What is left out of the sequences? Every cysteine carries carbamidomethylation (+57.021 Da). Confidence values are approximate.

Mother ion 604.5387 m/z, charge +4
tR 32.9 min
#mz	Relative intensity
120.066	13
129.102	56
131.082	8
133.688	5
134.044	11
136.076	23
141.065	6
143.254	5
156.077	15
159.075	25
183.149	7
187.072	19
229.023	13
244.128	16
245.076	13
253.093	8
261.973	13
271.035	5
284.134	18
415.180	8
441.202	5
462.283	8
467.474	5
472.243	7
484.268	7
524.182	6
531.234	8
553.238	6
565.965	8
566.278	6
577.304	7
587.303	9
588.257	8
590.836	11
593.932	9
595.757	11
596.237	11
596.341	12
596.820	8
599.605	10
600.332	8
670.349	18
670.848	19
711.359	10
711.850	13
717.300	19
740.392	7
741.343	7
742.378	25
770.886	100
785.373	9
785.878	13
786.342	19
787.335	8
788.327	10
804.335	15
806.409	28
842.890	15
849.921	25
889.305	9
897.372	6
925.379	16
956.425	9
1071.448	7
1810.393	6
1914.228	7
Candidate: KEDGTGESAGGSPARSLTRSSTYT
Reliability: 90%
Modifications: none; Elemental formula: C97H159N31O41; Calculated mass: 2414.1310 Da; Precursor error: -2.2 ppm; Explained intensity: 37%; Source protein: Syntaphilin (SNPH, O15079); Protein's organism: Homo sapiens
Peak assignments: {"120.066": "y1+", "136.076": "immonium Y", "531.234": "b5+", "577.304": "y10-H2O++", "588.257": "b6+", "670.349": "y12++", "670.848": "y12++ 13C", "717.300": "b7+", "742.378": "y14++", "770.886": "y15++", "804.335": "b8+", "806.409": "y16++", "842.890": "b18-NH3++", "849.921": "y17++"}

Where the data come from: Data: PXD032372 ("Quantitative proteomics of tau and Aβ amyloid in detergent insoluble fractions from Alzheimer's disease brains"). This one is from Homo sapiens. Experimental condition: material: frontal cortex; clinical group: Alzheimer's disease. The peptides come from proteins digested with Lys-N. Acquired on Orbitrap Eclipse with HCD.